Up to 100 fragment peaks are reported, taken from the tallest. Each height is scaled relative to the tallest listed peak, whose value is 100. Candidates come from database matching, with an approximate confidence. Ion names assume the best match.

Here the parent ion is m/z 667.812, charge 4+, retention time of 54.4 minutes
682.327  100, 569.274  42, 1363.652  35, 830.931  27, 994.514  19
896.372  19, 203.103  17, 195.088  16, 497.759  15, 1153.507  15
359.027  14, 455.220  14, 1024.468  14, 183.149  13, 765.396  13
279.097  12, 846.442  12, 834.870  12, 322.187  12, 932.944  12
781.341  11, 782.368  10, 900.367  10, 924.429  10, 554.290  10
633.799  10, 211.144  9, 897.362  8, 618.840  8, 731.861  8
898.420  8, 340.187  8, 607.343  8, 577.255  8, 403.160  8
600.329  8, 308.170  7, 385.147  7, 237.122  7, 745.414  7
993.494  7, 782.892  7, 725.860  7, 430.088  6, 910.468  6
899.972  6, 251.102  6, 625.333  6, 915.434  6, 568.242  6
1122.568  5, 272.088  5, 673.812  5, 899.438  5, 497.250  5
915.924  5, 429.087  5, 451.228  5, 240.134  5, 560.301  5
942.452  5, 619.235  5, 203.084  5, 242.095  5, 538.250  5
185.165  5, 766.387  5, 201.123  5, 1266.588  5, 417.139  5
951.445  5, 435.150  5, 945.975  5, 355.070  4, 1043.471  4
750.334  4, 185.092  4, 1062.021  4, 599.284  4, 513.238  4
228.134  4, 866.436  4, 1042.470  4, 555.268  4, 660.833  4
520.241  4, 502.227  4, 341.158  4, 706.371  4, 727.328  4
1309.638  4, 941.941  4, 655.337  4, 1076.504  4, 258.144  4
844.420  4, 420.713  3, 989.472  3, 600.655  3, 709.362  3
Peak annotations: y2+ at 322.19 | y3+ at 451.23 | y6+ at 781.34 | y7+ at 896.37 | y8+ at 1024.47 | y9+ at 1153.51 | y9++ at 577.26 | y10+ at 1266.59 | y10++ at 633.80 | y11+ at 1363.65 | y11++ at 682.33 | y11+++ at 455.22 | y12++ at 731.86 | b2+ at 203.10 | y11-NH3++ at 673.81 | y15-H2O++ at 898.42 | y16-H2O++ at 941.94 | b2-H2O+ at 185.09 | b7-H2O+ at 750.33 | int PLE at 340.19
Match: TTYDSSLSSYTVPLEKDNSEEFR (90%)
Modifications: none
Chemical formula: C115H174N28O45
Explained intensity: 35%
Precursor neutral mass: 2667.219 Da
Residues the ladder does not order: Y3-T11, N18-E20, F22-R23

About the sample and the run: Taxonomy: Mus musculus. Experimental condition: strain: NRAS-mutated mouse melanoma cells; material: cultured melanoma cells; medium: HAM F-12 with 10% fetal bovine serum; extract: anti-ARAF immunoprecipitation, on-bead tryptic digest. Enzyme: trypsin. Precursors were fragmented using HCD; instrument: Q Exactive HF-X.